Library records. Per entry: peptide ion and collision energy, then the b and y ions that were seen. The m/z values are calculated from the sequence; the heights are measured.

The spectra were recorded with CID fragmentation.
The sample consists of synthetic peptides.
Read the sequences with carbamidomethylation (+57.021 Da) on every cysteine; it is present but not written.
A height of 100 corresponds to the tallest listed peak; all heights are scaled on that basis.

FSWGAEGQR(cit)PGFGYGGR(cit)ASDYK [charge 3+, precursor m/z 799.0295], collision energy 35
235.108 3 b2
310.176 22 y2
425.203 3 y3
427.704 3 y8(2+)
478.208 4 b4
509.235 4 y9(2+)
510.730 3 b9(2+)
512.235 7 y4
537.746 4 y10(2+)
549.246 6 b5
583.272 12 y5
611.280 6 y11(2+)
639.791 3 y12(2+)
661.302 12 b12(2+)
678.288 15 b6
688.318 46 y13(2+)
689.812 10 b13(2+)
735.310 13 b7
740.357 7 y6
766.860 68 y14(2+)
771.344 26 b14(2+)
828.365 1 b16(2+)
830.889 13 y15(2+)
854.400 13 y8
859.400 98 y16(2+)
863.368 1 b8
906.908 12 b17(2+)
923.921 84 y17(2+)
942.427 4 b18(2+)
959.440 47 y18(2+)
985.943 6 b19(2+)
987.951 100 y19(2+)
1017.464 9 y9
1020.453 29 b9
1043.456 31 b20(2+)
1074.485 9 y10
1080.990 81 y20(2+)
1117.506 3 b10
1124.988 26 b21(2+)
1221.553 4 y11
1278.575 1 y12
1375.628 4 y13
1378.617 1 b13
1541.681 1 b14

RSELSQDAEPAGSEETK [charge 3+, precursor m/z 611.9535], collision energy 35
248.160 2 y2
373.183 1 b3
408.696 6 b7(2+)
409.698 97 y8(2+)
444.215 18 b8(2+)
474.219 6 y9(2+)
486.267 9 b4
506.246 2 y4
508.736 100 b9(2+)
509.738 8 y10(2+)
557.262 5 b10(2+)
567.251 1 y11(2+)
573.299 2 b5
592.781 9 b11(2+)
593.278 8 y5
621.291 2 b12(2+)
650.299 13 y6
664.807 1 b13(2+)
701.358 5 b6
721.336 4 y7
793.850 3 b15(2+)
816.385 8 b7
818.389 79 y8
844.374 3 b16(2+)
887.422 9 b8
947.432 8 y9
1016.464 40 b9
1018.469 5 y10

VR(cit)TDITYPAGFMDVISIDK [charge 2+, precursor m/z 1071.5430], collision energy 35
358.208 2 b3
462.256 9 y4
473.235 3 b4
575.340 4 y5
674.408 2 y6
687.367 1 b6
789.435 3 y7
850.430 8 b7
920.476 5 y8
940.977 2 b17(2+)
943.466 6 y17(2+)
1018.520 2 b9
1022.009 9 y18(2+)
1124.566 7 y10
1222.610 3 b11
1292.656 100 y12
1353.651 2 b12
1455.719 24 y13
1556.766 17 y14
1669.851 3 y15
1680.830 4 b15
1885.925 4 y17
1995.973 2 b18

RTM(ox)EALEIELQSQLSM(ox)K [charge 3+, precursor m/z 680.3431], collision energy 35
294.148 8 y2
303.139 1 b5(2+)
311.665 1 y5(2+)
355.181 2 y6(2+)
359.681 1 b6(2+)
381.180 40 y3
405.191 2 b3
419.210 4 y7(2+)
424.203 5 b7(2+)
475.752 9 y8(2+)
480.745 8 b8(2+)
494.264 22 y4
534.234 7 b4
540.274 5 y9(2+)
545.266 48 b9(2+)
596.816 8 y10(2+)
601.808 46 b10(2+)
605.271 11 b5
622.323 21 y5
661.337 12 y11(2+)
665.837 76 b11(2+)
709.355 65 y6
718.355 11 b6
753.398 3 y13(2+)
773.383 34 b13(2+)
817.919 6 y14(2+)
829.925 100 b14(2+)
837.413 32 y7
847.398 22 b7
873.441 22 b15(2+)
891.437 16 y15(2+)
946.958 39 b16(2+)
950.498 10 y8
960.482 12 b8
1079.540 4 y9
1089.525 24 b9
1202.609 6 b10

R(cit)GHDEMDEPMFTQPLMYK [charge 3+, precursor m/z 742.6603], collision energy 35
221.112 1 y3(2+)
234.104 2 b4(2+)
298.625 3 b5(2+)
310.176 42 y2
326.180 3 y5(2+)
421.659 6 b7(2+)
440.733 7 y7(2+)
441.217 21 y3
467.200 3 b4
486.180 7 b8(2+)
514.268 17 y8(2+)
534.706 28 b9(2+)
579.788 4 y9(2+)
596.242 8 b5
600.226 27 b10(2+)
628.314 74 y10(2+)
651.353 80 y5
673.761 61 b11(2+)
692.836 3 y11(2+)
724.284 100 b12(2+)
727.283 25 b6
750.349 5 y12(2+)
779.412 53 y6
788.314 33 b13(2+)
815.869 6 y13(2+)
836.840 4 b14(2+)
842.310 5 b7
880.460 43 y7
893.382 27 b15(2+)
937.904 2 y15(2+)
958.902 99 b16(2+)
971.352 58 b8
1006.434 1 y16(2+)
1027.528 32 y8
1040.434 29 b17(2+)
1068.405 1 b9
1158.569 4 y9
1199.446 13 b10
1255.621 5 y10
1447.562 2 b12
1575.620 1 b13

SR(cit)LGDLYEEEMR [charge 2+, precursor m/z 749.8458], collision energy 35
245.124 12 b2
306.159 9 y2
358.208 22 b3
415.230 1 b4
435.202 11 y3
530.257 8 b5
564.245 21 y4
597.270 1 b10(2+)
627.787 27 y10(2+)
643.341 14 b6
693.287 43 y5
706.330 3 y11(2+)
806.404 7 b7
856.351 67 y6
935.447 7 b8
969.435 33 y7
1064.490 5 b9
1084.462 16 y8
1141.483 100 y9
1193.532 6 b10
1254.567 100 y10
1324.573 4 b11

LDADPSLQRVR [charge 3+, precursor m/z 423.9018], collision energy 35
175.119 1 y1
229.118 16 b2
300.155 2 b3
379.735 2 y6(2+)
415.182 15 b4
428.262 10 y7(2+)
485.775 10 y8(2+)
498.759 2 b9(2+)
521.294 100 y9(2+)
578.807 44 y10(2+)